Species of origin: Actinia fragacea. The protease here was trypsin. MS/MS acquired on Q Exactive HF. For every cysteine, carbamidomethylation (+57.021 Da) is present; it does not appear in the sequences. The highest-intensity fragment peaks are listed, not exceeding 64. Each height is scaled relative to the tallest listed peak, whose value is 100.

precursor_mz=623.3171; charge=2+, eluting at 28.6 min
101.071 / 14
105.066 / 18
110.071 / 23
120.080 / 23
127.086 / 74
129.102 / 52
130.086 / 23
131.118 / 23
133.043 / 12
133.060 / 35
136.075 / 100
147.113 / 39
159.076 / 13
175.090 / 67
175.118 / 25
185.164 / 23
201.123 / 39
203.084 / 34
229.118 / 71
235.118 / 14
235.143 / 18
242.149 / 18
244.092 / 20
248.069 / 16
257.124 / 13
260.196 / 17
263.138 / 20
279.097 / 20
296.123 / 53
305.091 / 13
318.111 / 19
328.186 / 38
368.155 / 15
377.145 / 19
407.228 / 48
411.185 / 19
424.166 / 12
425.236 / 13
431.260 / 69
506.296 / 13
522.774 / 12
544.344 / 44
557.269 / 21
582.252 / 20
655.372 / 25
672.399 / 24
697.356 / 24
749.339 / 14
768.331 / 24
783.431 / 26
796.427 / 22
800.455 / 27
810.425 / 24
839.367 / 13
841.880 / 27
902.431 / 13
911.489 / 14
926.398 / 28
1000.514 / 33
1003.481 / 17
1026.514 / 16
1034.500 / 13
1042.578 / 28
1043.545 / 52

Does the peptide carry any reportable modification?
No, none.

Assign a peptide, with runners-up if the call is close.
AMDQQQIGNLK - 0.99

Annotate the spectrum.
101.07,immonium Q
129.10,y_1-H2O
130.09,y_1-NH3
147.11,y_1
175.09,a_2
203.08,b_2
260.20,y_2
318.11,b_3
431.26,y_4
544.34,y_5
655.37,y_6-NH3
672.40,y_6
783.43,y_7-NH3
800.46,y_7
911.49,y_8-NH3
1026.51,y_9-NH3
1043.55,y_9

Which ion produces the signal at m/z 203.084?
The annotation at m/z 203.084 is b_2, which stands for the first 2 residues (AM), charge 1+.